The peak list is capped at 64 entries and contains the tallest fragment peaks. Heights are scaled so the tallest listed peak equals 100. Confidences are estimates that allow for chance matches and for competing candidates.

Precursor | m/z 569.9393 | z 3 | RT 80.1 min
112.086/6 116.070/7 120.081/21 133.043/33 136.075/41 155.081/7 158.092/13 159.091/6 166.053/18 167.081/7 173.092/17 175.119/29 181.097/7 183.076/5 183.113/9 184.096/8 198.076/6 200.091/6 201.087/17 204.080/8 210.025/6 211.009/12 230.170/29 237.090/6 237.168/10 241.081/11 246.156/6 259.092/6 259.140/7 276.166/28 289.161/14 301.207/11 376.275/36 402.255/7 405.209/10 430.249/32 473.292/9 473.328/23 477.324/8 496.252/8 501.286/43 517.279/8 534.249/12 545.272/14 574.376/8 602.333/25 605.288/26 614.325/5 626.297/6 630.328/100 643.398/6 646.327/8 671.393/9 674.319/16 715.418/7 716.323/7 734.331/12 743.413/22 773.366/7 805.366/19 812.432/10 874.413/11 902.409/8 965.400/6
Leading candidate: [TMT6plex]-AEAELC[Carbamidomethyl]AEAEETR (prob. 0.99)
Modifications: a TMT 6/10/11-plex tag on the N-terminus and carbamidomethylation on C6; Elemental formula: C66[13C]4H115N18[15N]O28S; Monoisotopic mass: 1706.7984 Da; Precursor mass error: -1.4 ppm; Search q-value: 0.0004; Organism: Homo sapiens; Order taken from the database: none
Ion assignments: b4 at 630.328; b3 at 501.286; immonium C(cam) at 133.043; b2 at 430.249; intact tag at 230.170; y1 at 175.119; y2 at 276.166; y5 at 605.288; a4 at 602.333; b5 at 743.413; y7 at 805.366; internal-EA at 201.087; internal-EA-CO at 173.092; y1-NH3 at 158.092; y6 at 734.331; y4 at 534.249; internal-EE-H2O at 241.081; b1 at 301.207; y3 at 405.209; a3 at 473.292; a2 at 402.255; y2-NH3 at 259.140; a5 at 715.418; y6-H2O at 716.323; y8 at 965.400; immonium R-NH3 at 112.086; internal-EE at 259.092; internal-EA-H2O at 183.076

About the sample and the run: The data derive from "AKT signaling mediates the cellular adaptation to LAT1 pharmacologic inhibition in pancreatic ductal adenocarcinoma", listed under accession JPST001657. Sample from Homo sapiens. The sample: strain: MIA PaCa-2; material: cells. The enzyme used for digestion was trypsin. Acquisition was done on Q Exactive.